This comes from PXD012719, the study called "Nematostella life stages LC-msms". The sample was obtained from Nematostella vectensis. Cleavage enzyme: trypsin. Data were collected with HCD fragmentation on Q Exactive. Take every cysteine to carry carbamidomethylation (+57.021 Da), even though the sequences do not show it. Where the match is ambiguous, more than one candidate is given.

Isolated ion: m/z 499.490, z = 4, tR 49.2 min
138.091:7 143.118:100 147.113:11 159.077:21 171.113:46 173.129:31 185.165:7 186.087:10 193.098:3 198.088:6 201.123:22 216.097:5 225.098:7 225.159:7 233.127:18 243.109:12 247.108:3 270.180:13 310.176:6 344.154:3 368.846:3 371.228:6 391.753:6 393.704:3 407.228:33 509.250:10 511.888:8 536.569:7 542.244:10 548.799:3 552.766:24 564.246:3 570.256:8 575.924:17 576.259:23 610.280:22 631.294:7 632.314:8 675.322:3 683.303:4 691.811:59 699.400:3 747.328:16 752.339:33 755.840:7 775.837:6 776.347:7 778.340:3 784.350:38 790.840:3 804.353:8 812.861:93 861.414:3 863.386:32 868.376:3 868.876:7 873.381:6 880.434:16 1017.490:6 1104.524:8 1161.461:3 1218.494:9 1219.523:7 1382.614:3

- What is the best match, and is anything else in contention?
  GLVTGGQYDSHKGCQPYK 0.99

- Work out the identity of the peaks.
  143.118 = a2 | 147.113 = y1 | 159.077 = internal TG | 171.113 = b2 | 173.129 = internal VT-CO | 186.087 = internal GQ | 198.088 = internal TGG-H2O | 201.123 = internal VT | 216.097 = internal TGG | 225.098 = internal SH | 243.109 = internal GGQ | 270.180 = b3 | 310.176 = y2 | 344.154 = internal TGGQ | 368.846 = y9+++ | 371.228 = b4 | 407.228 = y3 | 509.250 = y8++ | 542.244 = y14+++ | 552.766 = y9++ | 575.924 = y15+++ | 576.259 = y15+++ M+1 | 610.280 = y10++ | 683.303 = y11-NH3++ | 691.811 = y11++ | 747.328 = y12-NH3++ | 752.339 = y6 | 755.840 = y12++ | 775.837 = y13-NH3++ | 784.350 = y13++ | 804.353 = y14-NH3++ | 812.861 = y14++ | 863.386 = y15++ | 880.434 = y7 | 1017.490 = y8 | 1104.524 = y9 | 1382.614 = y11

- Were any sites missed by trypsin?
  1 altogether: after K12.

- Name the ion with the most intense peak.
  At m/z 143.118: a2, corresponding to the first 2 residues (GL), charge 1+, minus CO.

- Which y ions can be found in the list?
  y1, y2, y3, y6, y7, y8, y9, y10, y11, y12, y13, y14 and y15.

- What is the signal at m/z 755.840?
  The signal at m/z 755.840 is annotated y12++: the last 12 residues (QYDSHKGCQPYK), charge 2+.